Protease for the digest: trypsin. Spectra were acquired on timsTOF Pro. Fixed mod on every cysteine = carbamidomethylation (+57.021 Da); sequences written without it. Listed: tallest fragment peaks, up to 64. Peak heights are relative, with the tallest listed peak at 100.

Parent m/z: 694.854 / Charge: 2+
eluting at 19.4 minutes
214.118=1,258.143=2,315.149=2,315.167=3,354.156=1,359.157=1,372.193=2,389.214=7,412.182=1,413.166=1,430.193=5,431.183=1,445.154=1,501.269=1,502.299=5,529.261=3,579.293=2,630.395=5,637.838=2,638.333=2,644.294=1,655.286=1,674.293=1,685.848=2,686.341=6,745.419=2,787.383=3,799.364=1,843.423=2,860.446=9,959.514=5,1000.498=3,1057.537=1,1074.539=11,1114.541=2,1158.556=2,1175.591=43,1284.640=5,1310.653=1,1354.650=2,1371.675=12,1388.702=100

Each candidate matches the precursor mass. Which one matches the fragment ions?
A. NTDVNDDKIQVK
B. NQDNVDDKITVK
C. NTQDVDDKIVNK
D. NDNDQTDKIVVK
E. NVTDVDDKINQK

Answer E: NVTDVDDKINQK.

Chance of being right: 99%
Fragment annotation: parent (1388.702), y10 (1175.591), y9 (1074.539), y7 (860.446), y3 (389.214), parent-NH3²⁺ (686.341), y8 (959.514), y5 (630.395), y4 (502.299), b4 (430.193), b3 (315.167), b5 (529.261), b9 (1000.498), y7-NH3 (843.423), parent-H2O²⁺ (685.848), y6 (745.419), y2-NH3 (258.143), y11²⁺ (637.838), y10-H2O²⁺ (579.293), y3-NH3 (372.193), y10-NH3 (1158.556), b10 (1114.541), b2 (214.118), a5 (501.269), b4-NH3 (413.166), internal DVDD (445.154), internal DDK (359.157), b4-H2O (412.182), b6 (644.294)